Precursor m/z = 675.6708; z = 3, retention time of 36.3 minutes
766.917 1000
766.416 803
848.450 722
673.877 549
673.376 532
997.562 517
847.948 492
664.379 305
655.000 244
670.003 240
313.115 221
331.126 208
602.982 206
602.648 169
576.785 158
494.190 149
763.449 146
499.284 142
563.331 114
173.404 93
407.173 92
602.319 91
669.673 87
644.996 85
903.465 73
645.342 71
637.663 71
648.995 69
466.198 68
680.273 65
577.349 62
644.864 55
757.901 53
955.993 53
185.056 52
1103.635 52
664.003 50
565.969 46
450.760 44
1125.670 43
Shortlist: {"N[+0.9840]SQYWGYKPHVSGVVFR": "65%", "NSQ[+0.9840]YWGYKPHVSGVVFR": "30%"}
The fragments leave the site open.
Neutral mass: 2023.991 Da
Peaks accounted for for the first candidate: y5 577.349 | y6 664.379 | y7 763.449 | y8^2+ 450.760 | y9 997.562 | y9^2+ 499.284 | y10^2+ 563.331 | y11^2+ 644.864 | y12^2+ 673.376 | y13^2+ 766.416 | y14^2+ 847.948 | b3 331.126 | b4 494.190 | b5 680.273 | y13-NH3^2+ 757.901 | y15-NH3^2+ 903.465 | b2-H2O 185.056 | b3-H2O 313.115 | a4 466.198 | precursor-H2O^3+ 669.673 | precursor-NH3^3+ 670.003 | int. YWG 407.173 | y12^2+ 13C 673.877 | y13^2+ 13C 766.917 | y14^2+ 13C 848.450

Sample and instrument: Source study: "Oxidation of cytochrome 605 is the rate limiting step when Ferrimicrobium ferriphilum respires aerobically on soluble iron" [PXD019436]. The analysed material came from Ferrimicrobium acidiphilum DSM 19497. Sample details: strain: DSM 19497; material: cells. Proteins were digested with trypsin. Run on Orbitrap Fusion, fragmented with HCD.